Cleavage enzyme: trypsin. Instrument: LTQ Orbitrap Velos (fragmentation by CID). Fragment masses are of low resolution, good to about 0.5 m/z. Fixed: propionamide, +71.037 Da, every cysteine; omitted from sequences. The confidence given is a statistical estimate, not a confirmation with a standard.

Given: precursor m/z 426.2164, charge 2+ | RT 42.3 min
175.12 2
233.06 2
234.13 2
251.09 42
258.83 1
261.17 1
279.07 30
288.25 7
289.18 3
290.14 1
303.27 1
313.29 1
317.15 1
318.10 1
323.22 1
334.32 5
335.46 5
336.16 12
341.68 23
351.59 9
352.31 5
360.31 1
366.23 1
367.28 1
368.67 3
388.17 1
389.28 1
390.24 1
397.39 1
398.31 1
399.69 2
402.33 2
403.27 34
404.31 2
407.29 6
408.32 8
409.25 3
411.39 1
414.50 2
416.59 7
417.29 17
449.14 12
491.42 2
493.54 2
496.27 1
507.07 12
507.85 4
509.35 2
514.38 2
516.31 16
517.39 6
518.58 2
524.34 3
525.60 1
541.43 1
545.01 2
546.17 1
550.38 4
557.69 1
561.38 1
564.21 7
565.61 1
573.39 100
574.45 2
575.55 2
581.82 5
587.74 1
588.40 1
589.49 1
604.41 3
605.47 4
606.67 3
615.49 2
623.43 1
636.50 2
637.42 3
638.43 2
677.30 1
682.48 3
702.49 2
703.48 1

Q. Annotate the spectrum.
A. y_1 +R at 175.12 | y_2 +L at 288.25 | y_3 +D at 403.27 | y_4 +I at 516.31 | y_5 +G at 573.39 | y_6(2+) +Y at 368.67 | b_2 +DY at 279.07 | b_3 +G at 336.16 | b_4 +I at 449.14 | b_5 +D at 564.21 | a_2 at 251.09 | precursor-H2O(2+) at 417.29 | y_3 isotope at 404.31 | y_4 isotope at 517.39 | y_5 isotope at 574.45

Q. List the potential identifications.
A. DYGIDLR
Match confidence: 99%
Alternatives: -